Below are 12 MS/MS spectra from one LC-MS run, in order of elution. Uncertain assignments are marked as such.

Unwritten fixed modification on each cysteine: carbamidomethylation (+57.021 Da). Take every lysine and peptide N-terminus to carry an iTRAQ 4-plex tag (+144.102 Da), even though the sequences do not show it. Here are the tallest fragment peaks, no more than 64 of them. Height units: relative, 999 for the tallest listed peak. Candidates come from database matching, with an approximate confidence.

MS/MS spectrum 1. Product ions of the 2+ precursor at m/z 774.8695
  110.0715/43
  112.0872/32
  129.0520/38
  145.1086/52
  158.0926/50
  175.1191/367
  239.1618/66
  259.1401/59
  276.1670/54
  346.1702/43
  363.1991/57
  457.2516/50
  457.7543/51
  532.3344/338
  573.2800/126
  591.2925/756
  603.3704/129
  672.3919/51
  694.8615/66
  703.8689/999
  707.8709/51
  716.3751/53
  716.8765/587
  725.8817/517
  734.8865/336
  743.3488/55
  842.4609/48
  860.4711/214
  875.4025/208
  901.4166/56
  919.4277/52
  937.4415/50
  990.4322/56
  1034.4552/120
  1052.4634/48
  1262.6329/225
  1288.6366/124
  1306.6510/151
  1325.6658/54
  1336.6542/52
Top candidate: KDASTS(ph)PMSTR - probable / KDAS(ph)TSPMSTR - outside chance
Fragment matches (first sequence): 112.0872 (R-NH3 immonium), 145.1086 (cleaved tag), 158.0926 (y1-NH3), 175.1191 (y1), 259.1401 (y2-NH3), 276.1670 (y2), 346.1702 (y3-NH3), 363.1991 (y3), 532.3344 (b2), 573.2800 (y5-H2O), 591.2925 (y5), 603.3704 (b3), 672.3919 (b4-H2O), 725.8817 (precursor-H3PO4++), 860.4711 (b6-H3PO4), 919.4277 (y9-H3PO4), 1034.4552 (y10-H3PO4)

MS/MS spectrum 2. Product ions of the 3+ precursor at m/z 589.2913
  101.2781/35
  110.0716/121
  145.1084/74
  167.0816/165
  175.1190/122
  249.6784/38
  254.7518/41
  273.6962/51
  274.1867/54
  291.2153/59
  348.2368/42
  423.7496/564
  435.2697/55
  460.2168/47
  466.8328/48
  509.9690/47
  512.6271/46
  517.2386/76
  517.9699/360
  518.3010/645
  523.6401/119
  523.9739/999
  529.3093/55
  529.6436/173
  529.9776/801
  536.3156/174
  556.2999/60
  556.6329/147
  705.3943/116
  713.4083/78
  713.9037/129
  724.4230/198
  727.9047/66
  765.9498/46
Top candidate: S(ph)RVSVS(ph)PGRTSGK - uncertain / SRVS(ph)VS(ph)PGRTSGK - outside chance / S(ph)RVS(ph)VSPGRTSGK - outside chance
Fragment matches (first sequence): 145.1084 (cleaved tag), 274.1867 (y1-NH3), 291.2153 (y1), 348.2368 (y2), 423.7496 (y7++), 435.2697 (y3), 518.3010 (y4-H2O), 536.3156 (y4), 556.6329 (precursor-H3PO4+++)

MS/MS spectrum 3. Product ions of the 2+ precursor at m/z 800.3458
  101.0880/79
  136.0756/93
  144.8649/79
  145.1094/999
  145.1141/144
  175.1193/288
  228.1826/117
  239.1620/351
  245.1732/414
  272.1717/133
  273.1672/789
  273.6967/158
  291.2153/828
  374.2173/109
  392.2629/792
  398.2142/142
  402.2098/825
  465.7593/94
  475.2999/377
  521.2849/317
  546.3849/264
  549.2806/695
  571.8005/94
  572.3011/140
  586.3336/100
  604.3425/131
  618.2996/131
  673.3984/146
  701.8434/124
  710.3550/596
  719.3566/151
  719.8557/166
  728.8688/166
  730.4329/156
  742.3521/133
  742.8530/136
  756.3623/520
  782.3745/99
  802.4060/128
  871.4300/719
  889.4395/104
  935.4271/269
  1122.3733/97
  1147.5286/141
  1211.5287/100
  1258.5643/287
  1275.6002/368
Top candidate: QEFS(ph)SEEM(ox)TK - favoured / QEFSS(ph)EEM(ox)TK - outside chance
Fragment matches (first sequence): 145.1094 (cleaved tag), 245.1732 (a1), 273.1672 (b1), 291.2153 (y1), 374.2173 (a2), 392.2629 (y2), 402.2098 (b2), 475.2999 (y3-CH4SO), 521.2849 (a3), 549.2806 (b3), 604.3425 (y4-CH4SO), 618.2996 (b4-H3PO4)

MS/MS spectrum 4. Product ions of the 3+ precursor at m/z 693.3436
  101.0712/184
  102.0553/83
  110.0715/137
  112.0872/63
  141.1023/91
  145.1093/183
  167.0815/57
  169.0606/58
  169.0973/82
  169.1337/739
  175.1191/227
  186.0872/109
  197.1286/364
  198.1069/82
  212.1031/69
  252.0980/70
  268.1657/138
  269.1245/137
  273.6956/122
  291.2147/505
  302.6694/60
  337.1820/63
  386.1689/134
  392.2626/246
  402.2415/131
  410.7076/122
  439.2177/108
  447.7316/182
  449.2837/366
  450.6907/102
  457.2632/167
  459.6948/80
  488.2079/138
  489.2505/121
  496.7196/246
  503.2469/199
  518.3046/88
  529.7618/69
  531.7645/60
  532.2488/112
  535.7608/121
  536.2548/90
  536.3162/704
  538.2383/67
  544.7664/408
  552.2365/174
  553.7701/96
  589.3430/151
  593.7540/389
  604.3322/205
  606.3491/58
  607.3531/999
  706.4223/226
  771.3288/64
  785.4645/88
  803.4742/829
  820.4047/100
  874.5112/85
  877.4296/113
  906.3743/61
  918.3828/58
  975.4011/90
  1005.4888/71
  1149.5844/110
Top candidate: RSS(ph)FSEGQTAPVASGTK - uncertain / RS(ph)SFSEGQTAPVASGTK - uncertain
Fragment matches (first sequence): 101.0712 (Q immonium), 102.0553 (E immonium), 112.0872 (R-NH3 immonium), 141.1023 (internal-AP-CO), 145.1093 (cleaved tag), 169.0973 (internal-AP), 169.1337 (internal-PV-CO), 186.0872 (internal-GQ), 197.1286 (internal-PV), 268.1657 (internal-APV), 291.2147 (y1), 302.6694 (b4-H3PO4++), 386.1689 (b5-H2O++), 392.2626 (y2), 402.2415 (y7++), 410.7076 (b6-H3PO4++), 439.2177 (b7-H3PO4++), 449.2837 (y3), 450.6907 (b6-H2O++), 457.2632 (b3-H3PO4), 459.6948 (b6++), 488.2079 (b7++), 503.2469 (b8-H3PO4++), 518.3046 (y4-H2O), 536.3162 (y4), 552.2365 (b8++), 553.7701 (b9-H3PO4++), 589.3430 (y5-H2O), 593.7540 (b9-H2O++), 604.3322 (b4-H3PO4), 607.3531 (y5), 706.4223 (y6), 771.3288 (b5-H2O), 785.4645 (y7-H2O), 803.4742 (y7), 820.4047 (b6-H3PO4), 874.5112 (y8), 877.4296 (b7-H3PO4), 918.3828 (b6), 975.4011 (b7), 1005.4888 (b8-H3PO4)

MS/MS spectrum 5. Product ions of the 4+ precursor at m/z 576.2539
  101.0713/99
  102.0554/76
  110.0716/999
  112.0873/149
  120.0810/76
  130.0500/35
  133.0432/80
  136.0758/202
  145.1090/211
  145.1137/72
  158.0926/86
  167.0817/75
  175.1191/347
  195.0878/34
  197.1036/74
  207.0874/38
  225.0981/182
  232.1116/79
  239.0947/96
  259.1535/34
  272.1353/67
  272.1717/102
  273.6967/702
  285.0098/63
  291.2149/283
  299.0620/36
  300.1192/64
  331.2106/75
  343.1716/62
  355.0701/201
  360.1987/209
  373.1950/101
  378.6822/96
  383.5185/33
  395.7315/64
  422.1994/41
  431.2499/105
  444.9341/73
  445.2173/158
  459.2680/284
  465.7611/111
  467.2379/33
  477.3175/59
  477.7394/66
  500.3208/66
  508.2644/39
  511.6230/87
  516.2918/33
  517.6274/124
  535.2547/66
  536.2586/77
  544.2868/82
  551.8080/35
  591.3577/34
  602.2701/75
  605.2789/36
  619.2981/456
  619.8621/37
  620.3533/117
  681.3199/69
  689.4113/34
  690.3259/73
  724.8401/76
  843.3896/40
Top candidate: NNYSPGRFS(ph)PDSHCVANR - favoured / NNYS(ph)PGRFSPDSHCVANR - outside chance
Fragment matches (first sequence): 110.0716 (H immonium), 112.0873 (R-NH3 immonium), 120.0810 (F immonium), 133.0432 (C(cam) immonium), 136.0758 (Y immonium), 145.1090 (cleaved tag), 158.0926 (y1-NH3), 175.1191 (y1), 197.1036 (internal-SH-CO), 207.0874 (internal-SH-H2O), 225.0981 (internal-SH), 259.1535 (b1), 272.1353 (y2-NH3), 300.1192 (internal-PDS), 343.1716 (y3-NH3), 360.1987 (y3), 373.1950 (b2), 378.6822 (y6++), 422.1994 (y7++), 459.2680 (y4), 467.2379 (b7++), 508.2644 (a3), 536.2586 (b3), 602.2701 (y5-NH3), 605.2789 (b4-H2O), 619.2981 (y5), 681.3199 (b11-H3PO4++), 724.8401 (b12-H3PO4++), 843.3896 (y7)

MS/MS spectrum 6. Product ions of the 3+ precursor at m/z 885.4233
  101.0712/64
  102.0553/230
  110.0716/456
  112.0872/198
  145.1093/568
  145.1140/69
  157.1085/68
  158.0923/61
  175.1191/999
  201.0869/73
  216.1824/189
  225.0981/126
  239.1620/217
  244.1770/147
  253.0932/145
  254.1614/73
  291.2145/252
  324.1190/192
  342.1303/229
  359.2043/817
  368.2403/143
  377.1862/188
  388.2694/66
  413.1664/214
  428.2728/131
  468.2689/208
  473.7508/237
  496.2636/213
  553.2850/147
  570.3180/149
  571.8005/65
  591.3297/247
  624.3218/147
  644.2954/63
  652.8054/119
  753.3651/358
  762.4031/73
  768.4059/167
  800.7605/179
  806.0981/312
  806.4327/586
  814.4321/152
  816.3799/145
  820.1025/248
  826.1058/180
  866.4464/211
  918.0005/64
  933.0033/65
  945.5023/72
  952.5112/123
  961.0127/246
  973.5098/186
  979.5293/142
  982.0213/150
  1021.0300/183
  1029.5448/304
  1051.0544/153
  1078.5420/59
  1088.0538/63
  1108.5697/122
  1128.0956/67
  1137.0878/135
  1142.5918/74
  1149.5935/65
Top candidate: VDHGAEIITQS(ph)PSRSSVAS(ph)PRR - uncertain / VDHGAEIIT(ph)QSPSRSSVAS(ph)PRR - outside chance / VDHGAEIITQS(ph)PS(ph)RSSVASPRR - outside chance / VDHGAEIITQS(ph)PSRSS(ph)VASPRR - outside chance
Fragment matches (first sequence): 101.0712 (Q immonium), 102.0553 (E immonium), 110.0716 (H immonium), 112.0872 (R-NH3 immonium), 145.1093 (cleaved tag), 157.1085 (y1-H2O), 158.0923 (y1-NH3), 175.1191 (y1), 216.1824 (a1), 244.1770 (b1), 359.2043 (b2), 377.1862 (b6++), 428.2728 (y3), 468.2689 (a3), 496.2636 (b3), 553.2850 (b4), 591.3297 (y11-H3PO4++), 624.3218 (b5), 753.3651 (b6), 866.4464 (b7), 979.5293 (b8)

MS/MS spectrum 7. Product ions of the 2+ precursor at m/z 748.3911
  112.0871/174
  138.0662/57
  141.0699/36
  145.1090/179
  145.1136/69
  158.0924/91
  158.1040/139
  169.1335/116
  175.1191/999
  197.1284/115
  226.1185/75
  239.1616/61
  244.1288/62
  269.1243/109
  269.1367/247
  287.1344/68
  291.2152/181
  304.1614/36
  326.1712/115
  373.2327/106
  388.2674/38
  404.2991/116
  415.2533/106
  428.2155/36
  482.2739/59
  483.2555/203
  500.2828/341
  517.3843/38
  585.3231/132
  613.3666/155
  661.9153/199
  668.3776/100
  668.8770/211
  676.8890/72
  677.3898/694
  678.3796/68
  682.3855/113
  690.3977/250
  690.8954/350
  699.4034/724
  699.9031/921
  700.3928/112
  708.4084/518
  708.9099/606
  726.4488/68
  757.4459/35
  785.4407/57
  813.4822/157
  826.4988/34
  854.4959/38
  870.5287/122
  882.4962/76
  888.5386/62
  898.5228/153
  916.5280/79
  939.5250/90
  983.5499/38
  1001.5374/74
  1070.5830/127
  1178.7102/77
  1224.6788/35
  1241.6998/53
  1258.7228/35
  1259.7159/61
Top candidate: NRTS(ph)SIIPVER - probable / NRT(ph)SSIIPVER - outside chance
Fragment matches (first sequence): 112.0871 (R-NH3 immonium), 145.1090 (cleaved tag), 158.0924 (y1-NH3), 175.1191 (y1), 287.1344 (y2-NH3), 304.1614 (y2), 326.1712 (internal-PVE), 415.2533 (b2), 482.2739 (y4-H2O), 483.2555 (y4-NH3), 500.2828 (y4), 585.3231 (b4-H3PO4), 613.3666 (y5), 699.4034 (precursor-H3PO4++), 699.9031 (precursor-H3PO4++ 13C), 726.4488 (y6), 785.4407 (b6-H3PO4), 813.4822 (y7), 882.4962 (y8-H3PO4), 898.5228 (b7-H3PO4), 983.5499 (y9-H3PO4)

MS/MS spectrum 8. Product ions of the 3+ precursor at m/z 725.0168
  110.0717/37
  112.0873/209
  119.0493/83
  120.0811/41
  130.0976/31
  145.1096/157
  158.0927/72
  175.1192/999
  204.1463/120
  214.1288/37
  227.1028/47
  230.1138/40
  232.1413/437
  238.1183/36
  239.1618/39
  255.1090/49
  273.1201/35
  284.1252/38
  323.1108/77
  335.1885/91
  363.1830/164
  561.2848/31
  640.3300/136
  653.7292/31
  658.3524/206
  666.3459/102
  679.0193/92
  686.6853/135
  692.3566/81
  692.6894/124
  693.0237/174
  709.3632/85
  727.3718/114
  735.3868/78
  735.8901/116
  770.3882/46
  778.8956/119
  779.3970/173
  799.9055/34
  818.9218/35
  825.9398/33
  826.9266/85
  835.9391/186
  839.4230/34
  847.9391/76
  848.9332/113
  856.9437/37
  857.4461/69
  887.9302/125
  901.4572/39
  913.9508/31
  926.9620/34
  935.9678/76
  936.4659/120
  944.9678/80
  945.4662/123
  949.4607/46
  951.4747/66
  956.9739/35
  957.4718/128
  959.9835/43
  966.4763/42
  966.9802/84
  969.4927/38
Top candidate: SMPEGFGVSRRS(ph)PASIDR - probable
Fragment matches: 112.0873 (R-NH3 immonium), 120.0811 (F immonium), 145.1096 (cleaved tag), 158.0927 (y1-NH3), 175.1192 (y1), 204.1463 (a1), 227.1028 (internal-PE), 232.1413 (b1), 273.1201 (y2-NH3), 284.1252 (internal-PEG), 335.1885 (a2), 363.1830 (b2), 658.3524 (y6), 692.3566 (precursor-H3PO4+++), 692.6894 (precursor-H3PO4+++ 13C), 693.0237 (precursor-H3PO4+++ 13C2), 709.3632 (b12-H3PO4++), 727.3718 (y7-H3PO4), 856.9437 (y16-H3PO4++), 857.4461 (y16-H3PO4++ 13C), 949.4607 (b8)

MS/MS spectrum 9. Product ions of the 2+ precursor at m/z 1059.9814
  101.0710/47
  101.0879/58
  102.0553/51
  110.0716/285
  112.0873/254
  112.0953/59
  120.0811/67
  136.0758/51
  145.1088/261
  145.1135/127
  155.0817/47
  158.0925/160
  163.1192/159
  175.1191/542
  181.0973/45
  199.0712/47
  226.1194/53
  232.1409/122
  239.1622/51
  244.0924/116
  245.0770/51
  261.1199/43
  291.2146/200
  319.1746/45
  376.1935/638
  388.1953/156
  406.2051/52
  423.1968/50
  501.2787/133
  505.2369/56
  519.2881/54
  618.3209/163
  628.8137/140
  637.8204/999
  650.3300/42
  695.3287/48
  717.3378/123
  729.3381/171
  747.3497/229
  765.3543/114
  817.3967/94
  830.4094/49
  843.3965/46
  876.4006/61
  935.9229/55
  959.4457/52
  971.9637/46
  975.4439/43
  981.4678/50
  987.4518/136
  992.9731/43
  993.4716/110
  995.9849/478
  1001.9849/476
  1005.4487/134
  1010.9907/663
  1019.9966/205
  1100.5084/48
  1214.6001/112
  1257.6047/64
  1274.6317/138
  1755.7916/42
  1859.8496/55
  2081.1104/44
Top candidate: SSS(ph)LMDIREEELEGGSR - favoured / SS(ph)SLMDIREEELEGGSR - outside chance
Fragment matches (first sequence): 102.0553 (E immonium), 112.0873 (R-NH3 immonium), 145.1088 (cleaved tag), 158.0925 (y1-NH3), 175.1191 (y1), 232.1409 (b1), 244.0924 (internal-EGG), 319.1746 (b2), 376.1935 (y4), 388.1953 (b3-H3PO4), 501.2787 (b4-H3PO4), 505.2369 (y5), 618.3209 (y6), 628.8137 (y11-H2O++), 637.8204 (y11++), 695.3287 (y12++), 817.3967 (y14++), 876.4006 (y8), 1005.4487 (y9), 1010.9907 (precursor-H3PO4++), 1257.6047 (y11-NH3), 1274.6317 (y11)

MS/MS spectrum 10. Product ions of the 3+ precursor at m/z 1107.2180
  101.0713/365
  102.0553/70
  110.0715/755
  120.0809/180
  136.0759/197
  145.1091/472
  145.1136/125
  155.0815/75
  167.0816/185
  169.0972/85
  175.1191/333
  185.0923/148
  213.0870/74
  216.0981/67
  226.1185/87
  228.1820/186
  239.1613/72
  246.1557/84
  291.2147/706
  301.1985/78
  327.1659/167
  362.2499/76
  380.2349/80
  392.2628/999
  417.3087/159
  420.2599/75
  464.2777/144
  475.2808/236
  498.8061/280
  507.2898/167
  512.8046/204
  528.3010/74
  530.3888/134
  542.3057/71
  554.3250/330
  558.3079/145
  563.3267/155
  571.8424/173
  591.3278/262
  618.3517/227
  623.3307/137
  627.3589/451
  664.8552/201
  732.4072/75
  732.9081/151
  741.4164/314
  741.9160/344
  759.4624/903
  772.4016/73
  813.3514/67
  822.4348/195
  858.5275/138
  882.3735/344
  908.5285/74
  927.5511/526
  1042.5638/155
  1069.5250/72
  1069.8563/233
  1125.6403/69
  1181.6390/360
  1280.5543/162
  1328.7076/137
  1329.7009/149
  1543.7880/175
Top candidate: KLGGDVS(ph)PTQIDVSQFGS(ph)FKEDTK - secure
Fragment matches: 101.0713 (Q immonium), 102.0553 (E immonium), 120.0809 (F immonium), 145.1091 (cleaved tag), 216.0981 (internal-SQ), 291.2147 (y1), 327.1659 (internal-PTQ), 380.2349 (b5++), 392.2628 (y2), 417.3087 (b1), 464.2777 (b7-H3PO4++), 507.2898 (y3), 512.8046 (b8-H3PO4++), 528.3010 (y6++), 530.3888 (b2), 563.3267 (b9-H3PO4++), 591.3278 (y8-H3PO4++), 627.3589 (b10-H3PO4++), 664.8552 (y9-H3PO4++), 741.4164 (b12-H3PO4++), 741.9160 (b12-H3PO4++ 13C), 759.4624 (b5), 772.4016 (y11-H3PO4++), 858.5275 (b6), 908.5285 (y5), 927.5511 (b7-H3PO4), 1125.6403 (b9-H3PO4), 1181.6390 (y8-H3PO4), 1328.7076 (y9-H3PO4), 1329.7009 (y9-H3PO4 13C), 1543.7880 (y11-H3PO4)

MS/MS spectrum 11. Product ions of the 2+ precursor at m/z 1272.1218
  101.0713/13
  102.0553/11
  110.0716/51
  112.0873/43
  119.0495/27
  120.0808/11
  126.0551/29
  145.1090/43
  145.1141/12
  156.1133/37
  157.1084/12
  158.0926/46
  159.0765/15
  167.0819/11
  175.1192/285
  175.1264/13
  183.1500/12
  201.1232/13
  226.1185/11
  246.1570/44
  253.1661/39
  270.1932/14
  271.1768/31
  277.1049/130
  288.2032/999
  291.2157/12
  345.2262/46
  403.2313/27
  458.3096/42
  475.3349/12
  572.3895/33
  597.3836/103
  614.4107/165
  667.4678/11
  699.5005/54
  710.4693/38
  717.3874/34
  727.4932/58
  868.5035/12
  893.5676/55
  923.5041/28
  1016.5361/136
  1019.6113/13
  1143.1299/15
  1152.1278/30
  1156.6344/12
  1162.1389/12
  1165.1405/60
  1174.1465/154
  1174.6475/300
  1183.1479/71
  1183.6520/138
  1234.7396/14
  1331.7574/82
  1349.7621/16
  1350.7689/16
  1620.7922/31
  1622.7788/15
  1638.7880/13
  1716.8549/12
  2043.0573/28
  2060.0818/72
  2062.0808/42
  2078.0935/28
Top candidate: TVIRLPS(ph)GSGPAS(ph)PTTGSAVDIR - uncertain / TVIRLPSGS(ph)GPAS(ph)PTTGSAVDIR - outside chance / TVIRLPS(ph)GS(ph)GPASPTTGSAVDIR - outside chance
Fragment matches (first sequence): 112.0873 (R-NH3 immonium), 145.1090 (cleaved tag), 157.1084 (y1-H2O), 158.0926 (y1-NH3), 159.0765 (internal-TG), 175.1192 (y1), 226.1185 (internal-GPA), 246.1570 (b1), 270.1932 (y2-H2O), 271.1768 (y2-NH3), 288.2032 (y2), 345.2262 (b2), 403.2313 (y3), 458.3096 (b3), 597.3836 (b4-NH3), 614.4107 (b4), 699.5005 (a5), 710.4693 (b5-NH3), 717.3874 (y7), 727.4932 (b5), 893.5676 (b7-H3PO4), 1016.5361 (y10), 2043.0573 (b20-H3PO4)

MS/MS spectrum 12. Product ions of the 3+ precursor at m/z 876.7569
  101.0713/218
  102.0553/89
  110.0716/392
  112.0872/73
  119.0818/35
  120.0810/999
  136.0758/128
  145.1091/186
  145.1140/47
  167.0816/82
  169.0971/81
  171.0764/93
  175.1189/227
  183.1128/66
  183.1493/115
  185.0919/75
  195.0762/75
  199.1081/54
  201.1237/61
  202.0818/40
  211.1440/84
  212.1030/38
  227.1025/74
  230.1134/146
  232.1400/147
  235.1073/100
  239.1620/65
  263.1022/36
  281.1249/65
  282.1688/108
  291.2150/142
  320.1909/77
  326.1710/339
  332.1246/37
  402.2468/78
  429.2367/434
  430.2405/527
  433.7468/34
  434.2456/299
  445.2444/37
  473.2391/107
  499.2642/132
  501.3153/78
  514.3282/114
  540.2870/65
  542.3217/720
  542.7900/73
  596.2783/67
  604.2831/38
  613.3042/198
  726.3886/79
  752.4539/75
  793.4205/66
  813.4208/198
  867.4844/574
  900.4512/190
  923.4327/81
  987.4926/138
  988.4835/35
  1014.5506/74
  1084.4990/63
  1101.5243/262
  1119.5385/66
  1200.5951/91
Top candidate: HFLPLDFSTQVNSSSLNS(ph)PTGR - secure
Fragment matches: 101.0713 (Q immonium), 110.0716 (H immonium), 112.0872 (R-NH3 immonium), 120.0810 (F immonium), 145.1091 (cleaved tag), 175.1189 (y1), 183.1128 (internal-SL-H2O), 183.1493 (internal-LP-CO), 199.1081 (internal-PT), 201.1237 (internal-SL), 202.0818 (internal-NS), 211.1440 (internal-LP), 212.1030 (internal-TQ-H2O), 230.1134 (internal-TQ), 232.1400 (y2), 235.1073 (internal-FS), 263.1022 (internal-DF), 282.1688 (b1), 320.1909 (b4++), 326.1710 (internal-PLD), 429.2367 (b2), 430.2405 (y4), 434.2456 (b6++), 473.2391 (internal-PLDF), 499.2642 (y5-H3PO4), 514.3282 (a3), 542.3217 (b3), 613.3042 (y6-H3PO4), 726.3886 (y7-H3PO4), 752.4539 (b5), 813.4208 (y8-H3PO4), 867.4844 (b6), 900.4512 (y9-H3PO4), 987.4926 (y10-H3PO4), 1014.5506 (b7), 1101.5243 (y11-H3PO4), 1200.5951 (y12-H3PO4)

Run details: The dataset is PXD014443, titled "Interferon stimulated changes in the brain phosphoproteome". The sample originates from Mus musculus. The protease here was trypsin. Instrument of acquisition: Q Exactive.